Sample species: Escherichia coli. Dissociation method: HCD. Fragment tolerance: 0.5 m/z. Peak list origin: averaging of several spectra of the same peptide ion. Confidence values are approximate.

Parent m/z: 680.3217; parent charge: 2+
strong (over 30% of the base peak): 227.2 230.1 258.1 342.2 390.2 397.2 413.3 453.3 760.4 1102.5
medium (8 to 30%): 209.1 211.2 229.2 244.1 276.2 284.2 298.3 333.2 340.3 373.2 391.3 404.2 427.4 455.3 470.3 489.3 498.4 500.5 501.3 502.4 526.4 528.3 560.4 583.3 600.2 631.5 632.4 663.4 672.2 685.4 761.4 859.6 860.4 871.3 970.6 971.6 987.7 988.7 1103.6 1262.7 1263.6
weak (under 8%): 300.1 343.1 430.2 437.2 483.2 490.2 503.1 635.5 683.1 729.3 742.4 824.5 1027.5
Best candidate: PC[+57.0215]DQVEAAVGWK
Assignment confidence: almost certain
Monoisotopic mass: 1358.6289 Da; Matched intensity: 48%; Backbone bonds with an ion: 10 of 11; From protein: Transketolase 2 (tktB, P33570); Location: 492-503; Protein's organism: Escherichia coli
Peak identities:
333.2  y2
390.2  y3
489.3  y4
560.4  y5
631.5  y6
760.4  y7
859.6  y8
430.2  y8++
987.7  y9
1102.5  y10
1262.7  y11
258.1  b2
373.2  b3
501.3  b4
600.2  b5
729.3  b6
871.3  b8
1027.5  b10
742.4  y7-H2O
483.2  b4-H2O
583.3  b5-NH3
230.1  a2
970.6  b9 or y9-NH3
391.3  y3 isotope
490.2  y4 isotope
502.4  b4 isotope
761.4  y7 isotope
860.4  y8 isotope
988.7  y9 isotope
1103.6  y10 isotope
1263.6  y11 isotope